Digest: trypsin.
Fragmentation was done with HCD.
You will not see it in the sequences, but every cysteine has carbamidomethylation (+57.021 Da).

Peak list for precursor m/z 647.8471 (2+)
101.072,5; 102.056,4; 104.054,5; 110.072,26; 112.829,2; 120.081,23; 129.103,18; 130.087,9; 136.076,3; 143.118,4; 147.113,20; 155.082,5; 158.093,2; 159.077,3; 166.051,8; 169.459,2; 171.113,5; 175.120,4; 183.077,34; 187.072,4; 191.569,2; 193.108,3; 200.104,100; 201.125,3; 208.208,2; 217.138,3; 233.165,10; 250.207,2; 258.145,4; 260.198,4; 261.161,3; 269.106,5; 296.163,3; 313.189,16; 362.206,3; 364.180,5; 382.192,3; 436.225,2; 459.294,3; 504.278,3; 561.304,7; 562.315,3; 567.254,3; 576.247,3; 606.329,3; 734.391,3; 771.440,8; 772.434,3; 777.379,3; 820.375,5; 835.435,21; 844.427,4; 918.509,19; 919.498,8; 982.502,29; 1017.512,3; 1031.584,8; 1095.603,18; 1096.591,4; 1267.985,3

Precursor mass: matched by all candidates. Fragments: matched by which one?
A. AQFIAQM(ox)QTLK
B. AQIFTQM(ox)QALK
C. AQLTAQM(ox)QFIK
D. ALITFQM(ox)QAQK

The answer is B. Count the b and y ions that match: 5 for A, 11 for B, 6 for C and 1 for D.

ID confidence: 99%
Annotation: 101.072 (Q immonium), 104.054 (M immonium), 120.081 (F immonium), 129.103 (y1-H2O), 130.087 (y1-NH3), 147.113 (y1), 183.077 (b2-NH3), 200.104 (b2), 233.165 (internal IF-CO), 260.198 (y2), 261.161 (internal IF), 296.163 (b3-NH3), 313.189 (b3), 362.206 (internal IFT), 459.294 (y4), 561.304 (b5), 606.329 (y5), 734.391 (y6), 771.440 (y7-CH4SO), 835.435 (y7), 918.509 (y8-CH4SO), 982.502 (y8), 1095.603 (y9)